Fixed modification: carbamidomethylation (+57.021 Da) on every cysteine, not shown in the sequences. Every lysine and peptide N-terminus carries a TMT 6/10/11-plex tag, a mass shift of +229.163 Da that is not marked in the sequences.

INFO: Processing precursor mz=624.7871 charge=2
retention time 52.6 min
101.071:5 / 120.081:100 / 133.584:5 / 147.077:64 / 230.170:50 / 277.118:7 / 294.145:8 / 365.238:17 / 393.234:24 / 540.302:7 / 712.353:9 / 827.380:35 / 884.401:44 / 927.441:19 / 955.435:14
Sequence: YFGDDGAFQ
Probability correct: 0.99
Other contenders: none close
Molecular formula: C55[13C]4H78N11[15N]O18
Theoretical neutral mass: 1247.5662 Da
Error: -5.2 ppm
Matched intensity: 99%
Cleavages seen: 7 of 8
Source protein: Serotransferrin (tfa, B8JL43)
Organism: Danio rerio
Precursor neutral mass: 1247.560 Da
Specificity: one end was not made by the enzyme
Stretches of unproven order: G3-D4
Identified fragments: immonium Q = 101.071, immonium F = 120.081, y1 = 147.077, tag ion = 230.170, y2-NH3 = 277.118, y2 = 294.145, a1 = 365.238, b1 = 393.234, b2 = 540.302, b4 = 712.353, b5 = 827.380, b6 = 884.401, a7 = 927.441, b7 = 955.435

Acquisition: Material from Danio rerio was analysed. Experimental condition: material: liver; time: 21 days exposure. The peptides result from digestion with trypsin. MS instrument: Q Exactive.